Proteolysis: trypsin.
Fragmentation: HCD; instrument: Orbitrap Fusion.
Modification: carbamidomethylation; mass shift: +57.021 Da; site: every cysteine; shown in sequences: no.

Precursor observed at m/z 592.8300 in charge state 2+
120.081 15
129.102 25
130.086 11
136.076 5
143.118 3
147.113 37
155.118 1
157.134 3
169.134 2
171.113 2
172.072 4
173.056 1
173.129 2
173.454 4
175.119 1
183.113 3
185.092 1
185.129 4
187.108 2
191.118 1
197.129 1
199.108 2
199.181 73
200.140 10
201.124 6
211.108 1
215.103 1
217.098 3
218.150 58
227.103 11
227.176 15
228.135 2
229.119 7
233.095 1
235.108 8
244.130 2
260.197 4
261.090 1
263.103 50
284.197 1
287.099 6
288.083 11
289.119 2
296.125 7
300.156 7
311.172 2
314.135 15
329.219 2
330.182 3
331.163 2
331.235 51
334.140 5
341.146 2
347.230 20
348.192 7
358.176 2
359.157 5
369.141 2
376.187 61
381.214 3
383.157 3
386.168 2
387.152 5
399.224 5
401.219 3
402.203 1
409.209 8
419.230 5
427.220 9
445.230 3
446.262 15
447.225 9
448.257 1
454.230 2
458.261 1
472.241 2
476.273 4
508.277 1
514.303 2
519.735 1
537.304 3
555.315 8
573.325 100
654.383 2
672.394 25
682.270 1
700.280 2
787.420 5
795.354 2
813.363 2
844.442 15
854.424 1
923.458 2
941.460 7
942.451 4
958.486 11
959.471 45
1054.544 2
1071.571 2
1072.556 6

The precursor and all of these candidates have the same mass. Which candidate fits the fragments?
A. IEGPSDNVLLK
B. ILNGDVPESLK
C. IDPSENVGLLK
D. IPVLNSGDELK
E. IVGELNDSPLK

B
Number of matched b and y ions: 4 for A, 11 for B, 4 for C, 3 for D and 4 for E.

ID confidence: confident, 99%
What each peak is: 147.113 [y1], 260.197 [y2], 347.230 [y3], 476.273 [y4], 573.325 [y5], 672.394 [y6], 787.420 [y7], 844.442 [y8], 958.486 [y9], 1071.571 [y10], 227.176 [b2], 129.102 [y1-18], 130.086 [y1-17], 329.219 [y3-18], 458.261 [y4-18], 555.315 [y5-18], 654.383 [y6-18], 941.460 [y9-17], 1054.544 [y10-17], 381.214 [b4-17], 199.181 [a2], 287.099 [NGD internal], 296.125 [PES-18 internal], 314.135 [PES internal], 386.168 [NGDV internal], 427.220 [PESL internal]